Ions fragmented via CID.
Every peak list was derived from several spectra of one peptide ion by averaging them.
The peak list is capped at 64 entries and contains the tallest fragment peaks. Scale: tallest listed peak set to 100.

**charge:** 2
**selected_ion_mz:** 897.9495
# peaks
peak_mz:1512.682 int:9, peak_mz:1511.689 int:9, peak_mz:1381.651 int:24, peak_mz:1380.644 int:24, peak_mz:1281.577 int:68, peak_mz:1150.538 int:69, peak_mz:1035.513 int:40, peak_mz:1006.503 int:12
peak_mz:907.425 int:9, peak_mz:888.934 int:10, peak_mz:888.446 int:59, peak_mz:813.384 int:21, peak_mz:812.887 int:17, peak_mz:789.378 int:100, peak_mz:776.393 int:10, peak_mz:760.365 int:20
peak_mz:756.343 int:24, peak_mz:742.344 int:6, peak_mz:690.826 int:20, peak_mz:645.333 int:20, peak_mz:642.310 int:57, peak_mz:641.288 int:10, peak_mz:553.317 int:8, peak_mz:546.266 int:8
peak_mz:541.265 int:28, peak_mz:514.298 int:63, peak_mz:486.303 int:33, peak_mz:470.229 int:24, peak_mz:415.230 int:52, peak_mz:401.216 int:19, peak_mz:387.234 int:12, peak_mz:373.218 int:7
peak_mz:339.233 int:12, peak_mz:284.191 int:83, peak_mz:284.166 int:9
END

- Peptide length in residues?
  Residue count: 16.

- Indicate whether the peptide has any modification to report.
  No reportable modification.

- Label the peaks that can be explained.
  y2	284.166
b3	284.191
a4	387.234
b4	415.230
y4	470.229
a5	486.303
b5	514.298
y5	541.265
y11^2+	641.288
y6	642.310
b6	645.333
y12^2+	690.826
b7-H2O	742.344
y13^2+	756.343
b7	760.365
y7	789.378
y14^2+	812.887
y14^2+ isotope	813.384
y8	888.446
precursor-H2O^2+	888.934
b8	907.425
b9	1006.503
y9	1035.513
y10	1150.538
y11	1281.577
y12	1380.644
y12 isotope	1381.651
b14	1511.689
b14 isotope	1512.682

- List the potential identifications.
  GLLMVMDFVFTAGEHK
Certainty: 99%
Could also be: none close

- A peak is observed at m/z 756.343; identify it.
  The m/z 756.343 peak is y13^2+, meaning the last 13 residues (MVMDFVFTAGEHK), charge 2+.